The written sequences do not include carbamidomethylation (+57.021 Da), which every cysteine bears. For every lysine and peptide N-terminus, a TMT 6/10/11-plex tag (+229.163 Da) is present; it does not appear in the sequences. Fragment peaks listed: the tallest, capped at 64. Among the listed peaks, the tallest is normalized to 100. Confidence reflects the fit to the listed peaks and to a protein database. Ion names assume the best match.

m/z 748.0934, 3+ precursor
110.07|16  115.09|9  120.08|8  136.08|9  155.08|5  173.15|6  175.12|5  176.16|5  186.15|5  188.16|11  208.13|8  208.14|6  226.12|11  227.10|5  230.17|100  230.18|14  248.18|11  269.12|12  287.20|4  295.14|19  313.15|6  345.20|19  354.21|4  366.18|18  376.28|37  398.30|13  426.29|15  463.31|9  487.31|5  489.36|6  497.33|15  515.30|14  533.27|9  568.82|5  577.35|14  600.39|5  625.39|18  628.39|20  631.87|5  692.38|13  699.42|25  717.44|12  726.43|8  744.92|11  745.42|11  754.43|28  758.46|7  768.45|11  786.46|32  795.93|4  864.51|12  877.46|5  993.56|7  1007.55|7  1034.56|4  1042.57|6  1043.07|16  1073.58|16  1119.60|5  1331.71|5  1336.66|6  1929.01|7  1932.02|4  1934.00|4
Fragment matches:
120.08 imm. F
230.17 whole tag
376.28 y1
398.30 a2
426.29 b2
489.36 y2
497.33 b3
568.82 b8++
625.39 b4
631.87 y9++
717.44 y5
726.43 a5
744.92 y11++
745.42 y11++ M+1
754.43 b5
864.51 y6
877.46 b14++
993.56 y7
1119.60 b8-NH3
First choice: PVAQEPERIEFGGNIK (very strong, 99%)
Molecular formula: C95[13C]8H166N24[15N]2O29 | Precursor error: +2.7 ppm | Intensity explained: 41% | Bond coverage: 11 of 15 | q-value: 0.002 | Precursor neutral mass: 2241.258 Da

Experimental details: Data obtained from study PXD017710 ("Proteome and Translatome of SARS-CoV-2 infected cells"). The sample analysed here came from Homo sapiens. Recorded for this sample: run type: fraction series; material: cells; fraction: 4. Digestion of the proteins employed trypsin. Peptides were fragmented with HCD and the spectra were recorded on Q Exactive HF.